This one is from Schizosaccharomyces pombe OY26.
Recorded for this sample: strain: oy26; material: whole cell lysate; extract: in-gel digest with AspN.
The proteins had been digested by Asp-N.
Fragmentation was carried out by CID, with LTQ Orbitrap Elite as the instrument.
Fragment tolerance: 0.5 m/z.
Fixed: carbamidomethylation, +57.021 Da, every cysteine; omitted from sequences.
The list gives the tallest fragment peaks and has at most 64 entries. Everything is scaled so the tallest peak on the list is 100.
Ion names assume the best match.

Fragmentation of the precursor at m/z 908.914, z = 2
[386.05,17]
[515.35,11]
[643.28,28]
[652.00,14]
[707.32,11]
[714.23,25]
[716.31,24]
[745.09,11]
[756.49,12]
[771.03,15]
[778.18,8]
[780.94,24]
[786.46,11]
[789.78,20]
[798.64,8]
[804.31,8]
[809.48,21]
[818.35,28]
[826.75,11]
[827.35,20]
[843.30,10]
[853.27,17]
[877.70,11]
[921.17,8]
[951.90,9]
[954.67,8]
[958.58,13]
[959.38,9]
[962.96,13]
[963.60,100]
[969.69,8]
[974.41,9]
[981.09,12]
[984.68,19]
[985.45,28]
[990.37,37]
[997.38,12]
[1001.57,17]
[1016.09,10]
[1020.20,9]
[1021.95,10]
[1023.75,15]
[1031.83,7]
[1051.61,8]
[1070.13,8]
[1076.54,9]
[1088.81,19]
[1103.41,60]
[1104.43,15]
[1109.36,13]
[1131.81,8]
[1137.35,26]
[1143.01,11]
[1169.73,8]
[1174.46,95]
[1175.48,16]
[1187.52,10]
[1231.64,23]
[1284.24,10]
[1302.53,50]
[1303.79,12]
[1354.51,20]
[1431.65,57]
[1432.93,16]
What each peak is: y3 (386.05) | y6 (643.28) | y7 (714.23) | y8 (827.35) | y9 (974.41) | y13 (1354.51) | b8 (843.30) | b9 (990.37) | b10 (1103.41) | b11 (1174.46) | b12 (1231.64) | b13 (1302.53) | b14 (1431.65) | b10 isotope (1104.43) | b11 isotope (1175.48)
Top hit: DFTVGHEGFLAGAEFGY (99%)
Mods: none; Formula: C85H113N19O26; Calculated monoisotopic mass: 1815.8104 Da; Intensity explained: 40%; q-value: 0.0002; Organism: Schizosaccharomyces pombe; Observed mass: 1815.813 Da; Order taken from the database: D1-V4, G5-G8, F15-Y17